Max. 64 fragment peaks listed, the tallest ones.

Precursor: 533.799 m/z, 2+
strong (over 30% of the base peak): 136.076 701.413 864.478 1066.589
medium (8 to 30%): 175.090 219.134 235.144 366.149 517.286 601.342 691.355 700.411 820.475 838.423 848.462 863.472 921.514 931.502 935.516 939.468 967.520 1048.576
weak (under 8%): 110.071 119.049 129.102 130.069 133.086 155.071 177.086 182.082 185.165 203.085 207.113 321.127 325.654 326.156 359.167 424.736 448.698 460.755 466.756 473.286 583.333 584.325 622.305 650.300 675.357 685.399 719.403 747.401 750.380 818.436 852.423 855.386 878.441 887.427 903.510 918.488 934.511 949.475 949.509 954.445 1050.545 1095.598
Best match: RTKELGYTV
Posterior probability: 35%
Observed mass: 1065.583 Da
Ions assigned:
136.076 → immonium Y
219.134 → y2+
424.736 → b7++
685.399 → b6+
848.462 → b7+
921.514 → a8+
931.502 → b8-H2O+
949.509 → b8+
1066.589 → precursor+

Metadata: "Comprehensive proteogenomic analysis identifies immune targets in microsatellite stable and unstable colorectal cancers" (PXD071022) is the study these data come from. Organism: Homo sapiens. Recorded for this sample: material: primary tumor tissue (colon); clinical group: colorectal adenocarcinoma; extract: HLA class I peptides (W6/32 immunoprecipitation). A protease was not used on the sample before the peptides were measured. MS/MS acquired on Orbitrap Ascend.